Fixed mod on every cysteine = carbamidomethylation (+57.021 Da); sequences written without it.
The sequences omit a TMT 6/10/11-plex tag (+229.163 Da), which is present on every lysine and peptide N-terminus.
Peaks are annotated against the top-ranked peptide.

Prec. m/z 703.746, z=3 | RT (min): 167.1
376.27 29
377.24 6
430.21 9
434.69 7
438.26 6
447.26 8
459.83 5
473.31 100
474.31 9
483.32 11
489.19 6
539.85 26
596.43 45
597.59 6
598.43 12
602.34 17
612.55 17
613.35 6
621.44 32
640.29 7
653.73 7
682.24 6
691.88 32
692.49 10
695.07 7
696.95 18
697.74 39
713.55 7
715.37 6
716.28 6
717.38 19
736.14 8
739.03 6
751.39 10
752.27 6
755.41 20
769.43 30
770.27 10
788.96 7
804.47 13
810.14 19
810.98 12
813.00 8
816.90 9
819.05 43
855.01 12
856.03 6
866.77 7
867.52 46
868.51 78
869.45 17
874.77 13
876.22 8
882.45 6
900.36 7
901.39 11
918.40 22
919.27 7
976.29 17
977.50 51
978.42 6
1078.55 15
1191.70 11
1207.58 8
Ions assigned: y1 = 376.27 | y1+i = 377.24 | b2 = 430.21 | y6^2 = 459.83 | y2 = 473.31 | y2+i = 474.31 | b7^2 = 483.32 | b8^2 = 539.85 | b9^2 = 596.43 | y3 = 602.34 | y9-H2O^2 = 612.55 | y9^2 = 621.44 | b11^2 = 696.95 | p-H2O^3 = 697.74 | y4 = 717.38 | b5 = 755.41 | y5 = 804.47 | b13-H2O^2 = 810.14 | b13^2 = 819.05 | b14^2 = 867.52 | b6 = 868.51 | b6+i = 869.45 | y6-H2O = 900.36 | y6-NH3 = 901.39 | y6 = 918.40 | y6+i = 919.27 | b8 = 1078.55 | b9 = 1191.70
Sequence: SLPEVLPILNSDEPK [99%]
Modifications: only the fixed ones | Chemical formula: C90[13C]8H163N19[15N]2O29 | Explained intensity: 65% | Bonds covered: 11 of 14 | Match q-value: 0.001 | From protein: Integrin alpha-6 (ITGA6, P23229) | Observed mass: 2108.216 Da | Peptide ends: one end was not made by the enzyme | Order taken from the database: S1-L2, P3-V5

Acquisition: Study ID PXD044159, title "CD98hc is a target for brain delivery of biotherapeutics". Derived from Homo sapiens. The peptides result from digestion with trypsin. Spectra from Orbitrap Fusion, fragmentation method CID. Fragment masses are of low resolution, good to about 0.5 m/z.